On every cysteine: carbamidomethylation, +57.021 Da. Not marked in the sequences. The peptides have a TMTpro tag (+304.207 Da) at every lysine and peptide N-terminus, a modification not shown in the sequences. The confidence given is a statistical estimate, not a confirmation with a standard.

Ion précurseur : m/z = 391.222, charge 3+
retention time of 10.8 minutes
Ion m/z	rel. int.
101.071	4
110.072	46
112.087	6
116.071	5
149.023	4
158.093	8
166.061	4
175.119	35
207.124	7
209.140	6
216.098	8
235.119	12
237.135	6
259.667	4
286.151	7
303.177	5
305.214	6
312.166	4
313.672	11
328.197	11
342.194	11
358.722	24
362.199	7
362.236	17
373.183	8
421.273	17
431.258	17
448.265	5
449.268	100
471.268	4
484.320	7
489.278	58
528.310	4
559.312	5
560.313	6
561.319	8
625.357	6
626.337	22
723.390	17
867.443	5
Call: GSPHVSQR (prob. 99%)
Mods: only the fixed ones; Chemical formula: C43[13C]7H83N15[15N]2O15; Matched intensity: 82%; Bond coverage: 6 of 7; Neutral mass: 1170.644 Da
Ions assigned: 175.119 y1, 303.177 y2, 489.278 y4, 626.337 y5, 313.672 y5 2+, 723.390 y6, 362.199 y6 2+, 362.236 b1, 449.268 b2, 342.194 b4 2+, 158.093 y1-NH3, 286.151 y2-NH3, 373.183 y3-NH3, 471.268 y4-H2O, 431.258 b2-H2O, 528.310 b3-H2O, 421.273 a2, 207.124 PH-CO internal, 209.140 HV-CO internal, 216.098 SQ internal, 235.119 PH internal, 237.135 HV internal, 101.071 Q immonium, 110.072 H immonium, 112.087 R-NH3 immonium, 305.214 tag ion

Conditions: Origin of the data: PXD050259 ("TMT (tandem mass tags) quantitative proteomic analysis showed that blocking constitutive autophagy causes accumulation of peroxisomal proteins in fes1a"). Sample source (organism): Arabidopsis thaliana. Digestion of the proteins employed trypsin. Measured on Q Exactive HF (HCD).